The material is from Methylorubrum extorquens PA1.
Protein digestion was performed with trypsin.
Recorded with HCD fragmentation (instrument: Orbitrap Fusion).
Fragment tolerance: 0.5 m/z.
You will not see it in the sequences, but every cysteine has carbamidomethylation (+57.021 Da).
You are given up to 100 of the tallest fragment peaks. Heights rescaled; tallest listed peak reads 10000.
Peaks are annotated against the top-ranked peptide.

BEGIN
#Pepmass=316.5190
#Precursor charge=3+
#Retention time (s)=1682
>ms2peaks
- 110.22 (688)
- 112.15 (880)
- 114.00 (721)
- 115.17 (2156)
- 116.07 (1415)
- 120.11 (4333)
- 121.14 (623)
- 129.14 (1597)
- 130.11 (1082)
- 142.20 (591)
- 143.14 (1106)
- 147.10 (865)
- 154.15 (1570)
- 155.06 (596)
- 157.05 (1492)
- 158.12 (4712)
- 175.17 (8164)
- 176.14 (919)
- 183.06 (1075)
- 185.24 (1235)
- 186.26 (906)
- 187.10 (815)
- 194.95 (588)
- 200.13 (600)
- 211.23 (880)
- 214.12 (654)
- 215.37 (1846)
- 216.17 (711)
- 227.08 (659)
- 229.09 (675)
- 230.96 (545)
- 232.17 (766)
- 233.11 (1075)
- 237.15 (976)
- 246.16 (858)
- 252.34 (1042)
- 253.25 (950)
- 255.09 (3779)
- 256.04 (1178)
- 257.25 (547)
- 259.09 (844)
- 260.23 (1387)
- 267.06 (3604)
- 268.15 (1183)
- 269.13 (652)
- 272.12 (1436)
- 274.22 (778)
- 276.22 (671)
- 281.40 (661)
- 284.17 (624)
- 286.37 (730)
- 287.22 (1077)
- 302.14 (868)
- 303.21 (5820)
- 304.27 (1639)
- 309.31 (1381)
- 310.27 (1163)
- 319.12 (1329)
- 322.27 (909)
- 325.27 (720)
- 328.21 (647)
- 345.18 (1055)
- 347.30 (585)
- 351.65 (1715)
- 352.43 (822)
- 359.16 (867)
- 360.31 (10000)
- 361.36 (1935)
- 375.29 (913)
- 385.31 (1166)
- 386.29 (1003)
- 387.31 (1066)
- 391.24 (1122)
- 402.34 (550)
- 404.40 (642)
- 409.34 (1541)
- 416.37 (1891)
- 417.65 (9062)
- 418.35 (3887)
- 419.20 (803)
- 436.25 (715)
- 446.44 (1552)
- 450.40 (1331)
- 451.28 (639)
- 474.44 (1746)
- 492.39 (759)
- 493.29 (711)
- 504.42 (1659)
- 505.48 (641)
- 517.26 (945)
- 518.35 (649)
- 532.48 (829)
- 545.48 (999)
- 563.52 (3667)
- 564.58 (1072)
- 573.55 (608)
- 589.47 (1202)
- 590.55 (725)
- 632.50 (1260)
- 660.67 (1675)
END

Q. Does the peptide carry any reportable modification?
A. No, none.

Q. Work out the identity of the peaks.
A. {"y1": 175.17, "y2": 246.16, "y3": 303.21, "y4": 416.37, "y5": 563.52, "y6²⁺": 360.31, "y7²⁺": 417.65, "b2": 229.09, "b3": 385.31, "b4": 532.48, "b4²⁺": 267.06, "b7²⁺": 387.31, "imm F": 120.11, "y5 isotope": 564.58}

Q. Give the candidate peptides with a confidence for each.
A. IDRFLGAR (confidence 99%)